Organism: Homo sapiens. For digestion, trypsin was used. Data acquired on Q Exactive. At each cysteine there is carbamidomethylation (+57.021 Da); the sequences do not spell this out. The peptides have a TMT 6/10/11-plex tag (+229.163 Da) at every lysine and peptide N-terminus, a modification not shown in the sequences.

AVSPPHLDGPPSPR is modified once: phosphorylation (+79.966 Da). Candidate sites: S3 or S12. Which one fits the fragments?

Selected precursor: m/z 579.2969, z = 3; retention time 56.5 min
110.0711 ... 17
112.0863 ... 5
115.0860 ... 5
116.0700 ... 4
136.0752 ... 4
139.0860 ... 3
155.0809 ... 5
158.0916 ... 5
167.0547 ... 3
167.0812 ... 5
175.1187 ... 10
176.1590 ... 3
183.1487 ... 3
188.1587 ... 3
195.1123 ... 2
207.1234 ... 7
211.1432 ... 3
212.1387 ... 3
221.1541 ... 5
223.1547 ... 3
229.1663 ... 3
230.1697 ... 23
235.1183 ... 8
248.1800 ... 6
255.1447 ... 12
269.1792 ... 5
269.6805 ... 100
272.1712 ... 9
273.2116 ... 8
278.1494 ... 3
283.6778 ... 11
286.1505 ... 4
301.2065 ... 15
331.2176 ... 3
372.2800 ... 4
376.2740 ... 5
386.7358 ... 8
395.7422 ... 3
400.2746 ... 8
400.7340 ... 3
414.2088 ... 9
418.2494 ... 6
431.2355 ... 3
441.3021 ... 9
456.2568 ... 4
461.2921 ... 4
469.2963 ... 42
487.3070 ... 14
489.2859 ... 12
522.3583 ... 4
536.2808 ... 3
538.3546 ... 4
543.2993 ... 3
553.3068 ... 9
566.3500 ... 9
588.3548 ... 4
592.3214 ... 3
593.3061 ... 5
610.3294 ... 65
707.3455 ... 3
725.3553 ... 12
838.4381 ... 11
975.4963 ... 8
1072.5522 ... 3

With the modification on S3 there is a fit to y6 at 610.3294, y7 at 725.3553 and y8 at 838.4381; with it on S12 there is not. Site: S3. Peptide: AVS(ph)PPHLDGPPSPR.

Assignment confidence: 99%
Fragment ions: 110.0711 = imm H, 112.0863 = imm R-NH3, 155.0809 = int GP, 158.0916 = y1-NH3, 175.1187 = y1, 195.1123 = int PP, 207.1234 = int PH-CO, 230.1697 = whole tag, 235.1183 = int PH, 255.1447 = y2-NH3, 272.1712 = y2, 273.2116 = a1, 301.2065 = b1, 372.2800 = a2, 400.2746 = b2, 400.7340 = b6-H3PO4^2+, 456.2568 = y4, 469.2963 = b3-H3PO4, 536.2808 = y5-NH3, 543.2993 = b9-H3PO4^2+, 553.3068 = y5, 566.3500 = b4-H3PO4, 592.3214 = y6-H2O, 593.3061 = y6-NH3, 610.3294 = y6, 707.3455 = y7-H2O, 725.3553 = y7, 838.4381 = y8, 975.4963 = y9, 1072.5522 = y10